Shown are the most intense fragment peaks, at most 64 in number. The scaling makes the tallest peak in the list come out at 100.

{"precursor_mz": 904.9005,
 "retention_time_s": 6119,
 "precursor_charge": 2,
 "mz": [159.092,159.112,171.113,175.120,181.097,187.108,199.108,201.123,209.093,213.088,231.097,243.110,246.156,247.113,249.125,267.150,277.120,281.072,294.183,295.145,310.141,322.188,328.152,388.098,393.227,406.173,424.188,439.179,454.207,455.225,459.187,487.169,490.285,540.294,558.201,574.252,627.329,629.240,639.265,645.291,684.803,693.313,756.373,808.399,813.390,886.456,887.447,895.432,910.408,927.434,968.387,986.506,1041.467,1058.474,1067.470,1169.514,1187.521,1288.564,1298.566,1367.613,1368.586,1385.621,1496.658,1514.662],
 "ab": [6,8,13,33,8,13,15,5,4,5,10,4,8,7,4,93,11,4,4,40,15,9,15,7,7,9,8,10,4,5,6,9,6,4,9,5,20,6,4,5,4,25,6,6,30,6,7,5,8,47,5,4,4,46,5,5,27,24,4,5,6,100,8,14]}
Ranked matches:
1. FFEPTEMNGESFFAR, 0.99
Mass error: -0.6 ppm
Share of listed intensity explained: 78%
Cleavages seen: 13 of 14
Observed mass: 1807.786 Da
Order not fixed by the main ion series: none
Marked peaks:
| m/z | ion |
|---|---|
| 1385.621 | y12 |
| 267.150 | a2 |
| 927.434 | y8 |
| 1058.474 | y9 |
| 295.145 | b2 |
| 175.120 | y1 |
| 813.390 | y7 |
| 1187.521 | y10 |
| 693.313 | y12++ |
| 1288.564 | y11 |
| 627.329 | y5 |
| 310.141 | EPT-H2O internal |
| 328.152 | EPT internal |
| 199.108 | PT internal |
| 1514.662 | y13 |
| 171.113 | PT-CO internal |
| 277.120 | FE internal |
| 231.097 | TE internal |
| 406.173 | b3-H2O |
| 181.097 | PT-H2O internal |
| 424.188 | b3 |
| 1496.658 | y13-H2O |
| 246.156 | y2 |
| 910.408 | y8-NH3 |
| 393.227 | y3 |
| 756.373 | y6 |
| 1368.586 | y12-NH3 |
| 213.088 | TE-H2O internal |
| 1367.613 | y12-H2O |
| 1169.514 | y10-H2O |
| 684.803 | y12-NH3++ |
| 249.125 | FE-CO internal |
| 540.294 | y4 |

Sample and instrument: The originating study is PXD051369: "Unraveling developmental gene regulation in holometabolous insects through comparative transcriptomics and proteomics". This one is from Bombyx mori. Sample details: material: whole animal; time: pupa, day 3 post-pupation; stage: pupa. Enzymatic digestion was performed using trypsin. Acquisition: HCD on Orbitrap Exploris 480.